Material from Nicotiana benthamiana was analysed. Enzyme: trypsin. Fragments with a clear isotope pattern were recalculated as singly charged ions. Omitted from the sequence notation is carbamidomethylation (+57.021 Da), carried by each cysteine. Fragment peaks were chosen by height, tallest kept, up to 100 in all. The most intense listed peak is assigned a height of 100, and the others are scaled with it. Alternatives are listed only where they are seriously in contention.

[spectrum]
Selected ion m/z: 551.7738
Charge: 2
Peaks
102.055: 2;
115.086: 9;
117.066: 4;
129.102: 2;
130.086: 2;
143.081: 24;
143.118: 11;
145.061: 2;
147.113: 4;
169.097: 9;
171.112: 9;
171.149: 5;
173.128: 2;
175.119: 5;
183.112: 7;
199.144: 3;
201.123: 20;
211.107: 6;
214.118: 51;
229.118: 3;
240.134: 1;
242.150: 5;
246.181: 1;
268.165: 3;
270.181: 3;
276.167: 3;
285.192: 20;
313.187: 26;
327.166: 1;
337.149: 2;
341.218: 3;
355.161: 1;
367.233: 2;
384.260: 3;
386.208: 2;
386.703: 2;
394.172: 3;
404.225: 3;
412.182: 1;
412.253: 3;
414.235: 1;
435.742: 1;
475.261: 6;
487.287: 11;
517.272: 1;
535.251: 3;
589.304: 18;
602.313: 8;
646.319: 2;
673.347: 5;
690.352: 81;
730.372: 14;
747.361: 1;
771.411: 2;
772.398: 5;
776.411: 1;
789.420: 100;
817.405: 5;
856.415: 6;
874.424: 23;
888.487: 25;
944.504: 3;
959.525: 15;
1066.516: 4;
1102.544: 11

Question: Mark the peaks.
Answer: a1 = 102.06, y1-H2O = 129.10, y1-NH3 = 130.09, y1 = 147.11, a2 = 201.12, b2-H2O = 211.11, b2 = 229.12, y2 = 246.18, b4-H2O = 355.16, b5-H2O = 412.18, y4-H2O = 412.25, y5 = 487.29, y6 = 602.31, y7 = 673.35, y8 = 730.37, y9 = 817.41, y10-H2O = 856.42, y10 = 874.42

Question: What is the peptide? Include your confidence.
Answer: EVGSGADGPSVK (prob. 99%)

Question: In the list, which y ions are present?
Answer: y1, y2, y5, y6, y7, y8, y9 and y10.

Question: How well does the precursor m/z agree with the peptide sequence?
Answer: Taking 551.7724 as the calculated m/z, the error equals +2.6 ppm.

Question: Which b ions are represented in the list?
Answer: b2.

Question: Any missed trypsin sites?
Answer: The peptide contains none.